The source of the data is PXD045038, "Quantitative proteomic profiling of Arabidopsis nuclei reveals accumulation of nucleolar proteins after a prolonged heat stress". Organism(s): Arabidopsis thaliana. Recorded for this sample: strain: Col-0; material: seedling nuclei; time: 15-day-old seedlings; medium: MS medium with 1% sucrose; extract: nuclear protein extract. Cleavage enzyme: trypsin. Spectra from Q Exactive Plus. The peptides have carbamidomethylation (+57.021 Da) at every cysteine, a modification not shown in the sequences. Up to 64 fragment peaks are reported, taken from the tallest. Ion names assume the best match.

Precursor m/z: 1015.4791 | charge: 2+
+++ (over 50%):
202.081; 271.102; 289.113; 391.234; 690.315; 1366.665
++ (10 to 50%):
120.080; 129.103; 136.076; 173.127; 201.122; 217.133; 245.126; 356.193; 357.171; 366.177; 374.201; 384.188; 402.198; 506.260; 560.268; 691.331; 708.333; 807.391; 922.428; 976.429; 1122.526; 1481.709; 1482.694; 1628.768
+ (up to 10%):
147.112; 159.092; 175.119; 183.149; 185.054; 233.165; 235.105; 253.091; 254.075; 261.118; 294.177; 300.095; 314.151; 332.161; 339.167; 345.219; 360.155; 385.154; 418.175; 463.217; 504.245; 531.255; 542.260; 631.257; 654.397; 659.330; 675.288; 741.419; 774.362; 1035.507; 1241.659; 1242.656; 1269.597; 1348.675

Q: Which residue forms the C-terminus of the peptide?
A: Lysine [K].

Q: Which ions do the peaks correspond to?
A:
  147.11 y1 +K
  294.18 y2 +F
  391.23 y3 +P
  506.26 y4 +D
  708.33 y5 +W[Oxidation]
  807.39 y6 +V
  922.43 y7 +D
  1035.51 y8 +L
  1122.53 y9 +S
  1269.60 y10 +F
  1366.67 y11 +P
  1481.71 y12 +D
  1628.77 y13 +F
  202.08 b2 +SN
  289.11 b3 +S
  402.20 b4 +I
  129.10 y1-18
  374.20 y3-17
  690.32 y5-18
  1348.68 y11-18
  185.05 b2-17
  271.10 b3-18
  384.19 b4-18
  531.26 b5-18
  261.12 a3
  173.13 int. SI-28
  201.12 int. SI
  217.13 int. PF-28
  235.11 int. FS
  245.13 int. PF
  314.15 int. PFS-18
  332.16 int. PFS
  360.16 int. FDP
  463.22 int. SIFD
  560.27 int. PFSLD
  120.08 imm F
  159.09 imm W

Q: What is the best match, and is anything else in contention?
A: SNSIFDPFSLDVW[Oxidation]DPFK
Estimated confidence: fairly high

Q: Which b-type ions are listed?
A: b2, b3 and b4.

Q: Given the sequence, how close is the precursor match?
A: Calculated m/z: 1015.4807; error: -1.6 ppm.